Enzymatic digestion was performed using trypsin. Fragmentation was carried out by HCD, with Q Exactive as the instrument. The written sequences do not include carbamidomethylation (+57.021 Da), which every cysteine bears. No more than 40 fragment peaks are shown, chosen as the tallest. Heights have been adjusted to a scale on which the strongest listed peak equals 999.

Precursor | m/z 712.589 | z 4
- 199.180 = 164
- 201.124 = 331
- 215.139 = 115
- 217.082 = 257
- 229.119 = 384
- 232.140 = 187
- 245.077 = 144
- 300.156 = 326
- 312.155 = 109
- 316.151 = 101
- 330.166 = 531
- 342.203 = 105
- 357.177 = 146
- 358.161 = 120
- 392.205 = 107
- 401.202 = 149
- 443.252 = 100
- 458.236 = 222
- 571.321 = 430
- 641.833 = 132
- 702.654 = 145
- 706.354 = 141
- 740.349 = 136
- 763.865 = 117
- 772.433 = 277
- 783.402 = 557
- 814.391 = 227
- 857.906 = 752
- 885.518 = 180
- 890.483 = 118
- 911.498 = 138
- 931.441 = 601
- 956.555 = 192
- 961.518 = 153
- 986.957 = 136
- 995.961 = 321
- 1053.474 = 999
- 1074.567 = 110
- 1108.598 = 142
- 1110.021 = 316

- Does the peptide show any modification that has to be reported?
  No modifications to list.

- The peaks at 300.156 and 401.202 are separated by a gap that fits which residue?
  Observed difference: 101.046. Matching residue: threonine (T). Residue mass: 101.048.

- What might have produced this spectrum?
  DALTDLLDEFSTDEHAYKPDLPEGR (98%)

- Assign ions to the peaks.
  y18²⁺: 1053.47
y15²⁺: 857.91
y16²⁺: 931.44
y7: 783.40
int LTD: 330.17
y5: 571.32
b3: 300.16
y17²⁺: 995.96
y19²⁺: 1110.02
int TD: 217.08
y14²⁺: 814.39
y4: 458.24
y2: 232.14
b4: 401.20
y18³⁺: 702.65
int DE: 245.08
y12²⁺: 706.35
y8: 911.50
y19³⁺: 740.35
y17-H2O²⁺: 986.96
y11²⁺: 641.83
int LDE: 358.16
y13²⁺: 763.87
int LT: 215.14
y9: 1074.57
int LTD-H2O: 312.16
y7²⁺: 392.21
int DLL: 342.20
int LTDL: 443.25
Likely interfering peptide: DIQLALGLDLQAR/2 at m/z 713.41, with b2 229.12, b3 357.18, y7 772.43, y8 885.52, y9 956.56